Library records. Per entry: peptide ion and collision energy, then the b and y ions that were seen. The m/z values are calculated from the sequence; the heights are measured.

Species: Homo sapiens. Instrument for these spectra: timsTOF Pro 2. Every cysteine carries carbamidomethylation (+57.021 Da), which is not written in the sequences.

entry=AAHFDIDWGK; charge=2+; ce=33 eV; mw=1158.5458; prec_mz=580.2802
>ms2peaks
> 390.214 <1000> (y3+)
> 280.140 <698> (b3+)
> 505.241 <624> (y4+)
> 618.325 <490> (y5+)
> 770.347 <480> (b7+)
> 880.420 <406> (y7+)
> 542.236 <346> (b5+)
> 427.209 <297> (b4+)
> 655.320 <292> (b6+)
> 733.352 <267> (y6+)

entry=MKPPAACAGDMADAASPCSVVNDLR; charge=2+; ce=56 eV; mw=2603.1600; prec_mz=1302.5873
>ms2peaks
> 999.439 <1000> (b10+)
> 1201.516 <979> (b12+)
> 517.273 <947> (y4+)
> 1316.543 <779> (b13+)
> 1474.695 <684> (y14+)
> 1288.631 <263> (y12+)

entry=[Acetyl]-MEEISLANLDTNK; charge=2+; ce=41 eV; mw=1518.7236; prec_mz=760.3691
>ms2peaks
> 303.101 <1000> (b2+)
> 704.357 <879> (y6+)
> 775.394 <754> (y7+)
> 477.230 <594> (y4+)
> 632.260 <562> (b5+)
> 975.511 <516> (y9+)
> 432.144 <410> (b3+)
> 816.381 <410> (b7+)
> 545.228 <375> (b4+)
> 1217.637 <355> (y11+)
> 362.203 <348> (y3+)
> 1346.680 <258> (y12+)
> 1088.595 <238> (y10+)
> 888.479 <176> (y8+)
> 590.314 <148> (y5+)

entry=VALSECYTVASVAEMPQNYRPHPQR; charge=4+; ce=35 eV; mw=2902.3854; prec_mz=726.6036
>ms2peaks
> 812.394 <1000> (y13++)
> 905.444 <749> (y15++)
> 712.354 <689> (y11++)
> 776.875 <556> (y12++)
> 477.257 <503> (y7++)
> 940.963 <461> (y16++)
> 646.834 <447> (y10++)
> 537.289 <426> (y4+)
> 1041.021 <388> (y18++)
> 861.928 <373> (y14++)
> 1122.553 <358> (y19++)
> 990.497 <334> (y17++)
> 660.302 <323> (b6+)
> 1067.549 <323> (y8+)
> 1023.482 <305> (b9+)
> 924.413 <266> (b8+)
> 284.197 <263> (b3+)
> 634.342 <251> (y5+)
> 1094.519 <234> (b10+)
> 1202.568 <198> (y20++)
> 500.271 <186> (b5+)
> 823.365 <180> (b7+)
> 1181.551 <148> (b11+)
> 1292.661 <112> (y10+)

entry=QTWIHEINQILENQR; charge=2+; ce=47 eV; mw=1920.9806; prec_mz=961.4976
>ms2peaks
> 666.336 <1000> (b5+)
> 1256.659 <891> (y10+)
> 417.220 <782> (y3+)
> 529.277 <731> (b4+)
> 546.263 <697> (y4+)
> 1127.617 <664> (y9+)
> 1014.533 <605> (y8+)
> 1393.718 <412> (y11+)

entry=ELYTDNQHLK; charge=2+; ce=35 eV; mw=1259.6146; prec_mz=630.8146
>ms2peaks
> 754.384 <1000> (y6+)
> 507.245 <610> (b4+)
> 1018.495 <441> (y8+)
> 397.256 <385> (y3+)
> 639.357 <354> (y5+)
> 855.432 <302> (y7+)
> 622.272 <190> (b5+)
> 736.315 <138> (b6+)

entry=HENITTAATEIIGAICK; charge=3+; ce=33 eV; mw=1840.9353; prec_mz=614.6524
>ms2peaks
> 696.331 <1000> (b6+)
> 1068.496 <935> (b10+)
> 494.236 <929> (b4+)
> 307.143 <859> (y2+)
> 470.230 <700> (b9++)
> 491.265 <682> (y4+)
> 595.283 <641> (b5+)
> 381.152 <600> (b3+)
> 624.337 <588> (y12++)
> 1181.580 <583> (b11+)
> 767.368 <577> (b7+)
> 384.188 <571> (b7++)
> 661.370 <529> (y6+)
> 774.454 <523> (y7+)
> 838.405 <488> (b8+)
> 548.286 <482> (y5+)
> 420.228 <477> (y3+)
> 903.497 <441> (y8+)
> 1075.582 <329> (y10+)
> 939.453 <265> (b9+)
> 452.252 <229> (y8++)
> 1004.544 <165> (y9+)

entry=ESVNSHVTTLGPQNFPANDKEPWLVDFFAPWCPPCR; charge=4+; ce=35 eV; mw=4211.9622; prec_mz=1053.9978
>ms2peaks
> 1275.106 <1000> (b23++)
> 522.231 <920> (y8++)
> 432.202 <869> (y3+)
> 486.713 <832> (y7++)
> 806.392 <781> (b15++)
> 529.255 <723> (y4+)
> 1043.455 <496> (y8+)
> 1350.665 <489> (b13+)
> 1068.532 <409> (b10+)
> 972.418 <372> (y7+)

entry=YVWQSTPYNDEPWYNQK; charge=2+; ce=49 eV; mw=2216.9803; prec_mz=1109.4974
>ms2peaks
> 263.139 <1000> (b2+)
> 577.277 <976> (b4+)
> 765.357 <976> (b6+)
> 1453.638 <665> (y11+)
> 1641.718 <598> (y13+)
> 449.218 <591> (b3+)
> 964.452 <579> (y7+)
> 835.410 <482> (y6+)
> 1079.479 <457> (y8+)
> 389.214 <439> (y3+)
> 664.309 <439> (b5+)
> 738.357 <366> (y5+)
> 552.278 <219> (y4+)
> 1193.522 <128> (y9+)